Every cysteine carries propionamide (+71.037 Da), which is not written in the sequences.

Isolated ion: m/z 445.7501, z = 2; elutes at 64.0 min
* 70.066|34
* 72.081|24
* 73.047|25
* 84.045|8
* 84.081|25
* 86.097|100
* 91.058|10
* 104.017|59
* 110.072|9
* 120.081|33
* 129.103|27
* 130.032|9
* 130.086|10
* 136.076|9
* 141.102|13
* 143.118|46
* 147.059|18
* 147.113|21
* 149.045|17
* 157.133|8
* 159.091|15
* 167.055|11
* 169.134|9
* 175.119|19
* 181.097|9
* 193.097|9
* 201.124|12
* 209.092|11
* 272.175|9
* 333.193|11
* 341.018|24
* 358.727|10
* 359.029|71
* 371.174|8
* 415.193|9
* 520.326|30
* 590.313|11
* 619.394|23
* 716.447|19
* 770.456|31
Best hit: CPVFVVR
Match probability: 95%
Elemental formula: C41H67N11O9S | Calculated mass: 889.4844 Da | Mass error: +1.4 ppm | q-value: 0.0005 | Source protein: pre-mRNA 3' end processing protein WDR33 (WDR33, Q9C0J8) | Location: 120-126
Peak identities:
* 70.066|34 <Imm-P>
* 72.081|24 <Imm-V>
* 73.047|25 <?>
* 84.045|8 <?>
* 84.081|25 <?>
* 86.097|100 <?>
* 91.058|10 <?>
* 104.017|59 <?>
* 110.072|9 <?>
* 120.081|33 <Imm-F>
* 129.103|27 <?>
* 130.032|9 <?>
* 130.086|10 <?>
* 136.076|9 <?>
* 141.102|13 <?>
* 143.118|46 <?>
* 147.059|18 <a1>
* 147.113|21 <?>
* 149.045|17 <?>
* 157.133|8 <?>
* 159.091|15 <?>
* 167.055|11 <?>
* 169.134|9 <?>
* 175.119|19 <y1>
* 181.097|9 <?>
* 193.097|9 <?>
* 201.124|12 <?>
* 209.092|11 <?>
* 272.175|9 <?>
* 333.193|11 <?>
* 341.018|24 <?>
* 358.727|10 <y6 2+>
* 359.029|71 <?>
* 371.174|8 <b3>
* 415.193|9 <?>
* 520.326|30 <y4>
* 590.313|11 <?>
* 619.394|23 <y5>
* 716.447|19 <y6>
* 770.456|31 <?>

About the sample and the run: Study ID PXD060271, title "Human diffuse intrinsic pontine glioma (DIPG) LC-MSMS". Sample: Homo sapiens. For digestion, trypsin was used. Setup: Q Exactive HF, HCD.